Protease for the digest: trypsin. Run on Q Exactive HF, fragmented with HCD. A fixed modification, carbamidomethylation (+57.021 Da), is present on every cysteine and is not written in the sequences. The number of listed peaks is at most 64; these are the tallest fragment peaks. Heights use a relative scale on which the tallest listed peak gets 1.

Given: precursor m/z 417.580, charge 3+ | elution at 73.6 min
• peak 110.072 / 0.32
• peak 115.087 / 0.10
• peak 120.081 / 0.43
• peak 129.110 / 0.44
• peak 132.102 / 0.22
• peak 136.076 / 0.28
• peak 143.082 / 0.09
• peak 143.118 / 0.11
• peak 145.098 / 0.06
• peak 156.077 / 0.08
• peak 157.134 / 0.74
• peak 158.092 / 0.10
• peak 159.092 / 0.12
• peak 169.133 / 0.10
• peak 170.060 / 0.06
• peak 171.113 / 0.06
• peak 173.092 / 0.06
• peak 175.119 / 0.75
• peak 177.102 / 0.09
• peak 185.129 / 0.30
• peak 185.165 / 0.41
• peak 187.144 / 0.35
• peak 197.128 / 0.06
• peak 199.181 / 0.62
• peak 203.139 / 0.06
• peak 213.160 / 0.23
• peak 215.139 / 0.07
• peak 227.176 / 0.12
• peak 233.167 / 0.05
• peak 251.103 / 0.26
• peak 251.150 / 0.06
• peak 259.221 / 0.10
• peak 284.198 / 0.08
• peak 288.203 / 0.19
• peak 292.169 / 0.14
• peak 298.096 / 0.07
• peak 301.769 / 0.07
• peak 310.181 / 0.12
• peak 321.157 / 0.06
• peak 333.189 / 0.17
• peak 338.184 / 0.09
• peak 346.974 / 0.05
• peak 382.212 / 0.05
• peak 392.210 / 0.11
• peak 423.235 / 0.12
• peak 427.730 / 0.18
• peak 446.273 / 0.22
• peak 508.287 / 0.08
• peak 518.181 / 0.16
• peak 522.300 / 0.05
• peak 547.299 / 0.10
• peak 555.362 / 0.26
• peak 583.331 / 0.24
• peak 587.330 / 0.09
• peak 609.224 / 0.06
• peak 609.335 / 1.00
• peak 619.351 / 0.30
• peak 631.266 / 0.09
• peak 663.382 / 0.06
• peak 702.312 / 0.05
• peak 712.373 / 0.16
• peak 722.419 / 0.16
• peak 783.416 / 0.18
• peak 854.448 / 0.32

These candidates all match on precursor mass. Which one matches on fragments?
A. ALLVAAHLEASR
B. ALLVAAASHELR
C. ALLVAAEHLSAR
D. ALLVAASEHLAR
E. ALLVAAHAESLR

Answer: C
In terms of matched b and y ions, the counts are 8 for A, 8 for B, 11 for C, 7 for D and 8 for E.

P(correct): 99%
Assignments: 110.07: imm H | 157.13: a(2) | 158.09: y(1)-NH3 | 175.12: y(1) | 185.13: b(2) | 284.20: int LVA | 292.17: y(5)(2+) | 333.19: y(3) | 338.18: int HLS | 392.21: y(7)(2+) | 427.73: y(8)(2+) | 446.27: y(4) | 583.33: y(5) | 712.37: y(6) | 783.42: y(7) | 854.45: y(8)